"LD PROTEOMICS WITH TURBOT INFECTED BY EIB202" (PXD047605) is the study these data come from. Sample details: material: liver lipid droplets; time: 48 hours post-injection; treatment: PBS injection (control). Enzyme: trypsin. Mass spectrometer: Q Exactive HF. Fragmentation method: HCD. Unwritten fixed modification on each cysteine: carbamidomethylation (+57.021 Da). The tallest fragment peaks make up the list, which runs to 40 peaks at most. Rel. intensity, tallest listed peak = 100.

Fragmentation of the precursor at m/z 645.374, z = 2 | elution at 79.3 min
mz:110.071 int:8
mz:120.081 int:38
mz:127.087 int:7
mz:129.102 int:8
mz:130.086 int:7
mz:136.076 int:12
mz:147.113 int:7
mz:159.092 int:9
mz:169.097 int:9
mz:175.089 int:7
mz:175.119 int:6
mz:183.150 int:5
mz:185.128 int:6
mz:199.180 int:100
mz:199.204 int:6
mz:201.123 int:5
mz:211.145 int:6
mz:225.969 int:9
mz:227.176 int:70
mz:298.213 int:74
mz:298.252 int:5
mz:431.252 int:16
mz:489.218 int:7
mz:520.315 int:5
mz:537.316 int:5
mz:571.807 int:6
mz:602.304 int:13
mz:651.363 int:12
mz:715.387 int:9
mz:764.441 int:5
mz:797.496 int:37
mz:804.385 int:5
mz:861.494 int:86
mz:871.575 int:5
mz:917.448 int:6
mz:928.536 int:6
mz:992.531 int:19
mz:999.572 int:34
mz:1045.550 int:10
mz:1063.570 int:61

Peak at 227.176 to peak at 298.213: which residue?
Observed 71.037, residue mass 71.037, matched to alanine (A).

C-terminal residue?
Lysine, K.

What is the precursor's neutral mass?
The calculation (m/z − 1.00728) × 2 returns 1288.733 Da.

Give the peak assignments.
y1 +K (147.113); y4 +M(+15.99)LI (520.315); y5 +M (651.363); y6 +L (764.441); y7 +P (861.494); y7²⁺ (431.252); y8 +M (992.531); y9 +A (1063.570); b2 +II (227.176); b3 +A (298.213); y1-H2O (129.102); y1-NH3 (130.086); y7-CH4SO (797.496); y8-CH4SO (928.536); y9-CH4SO (999.572); a2 (199.180); int PL-CO (183.150); int IA (185.128); int PL (211.145); int PLMM(+15.99) (489.218); int PLMM(+15.99)L (602.304); int PLMM(+15.99)LI (715.387)

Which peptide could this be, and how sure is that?
IIAMPLMM(+15.99)LIK - 0.95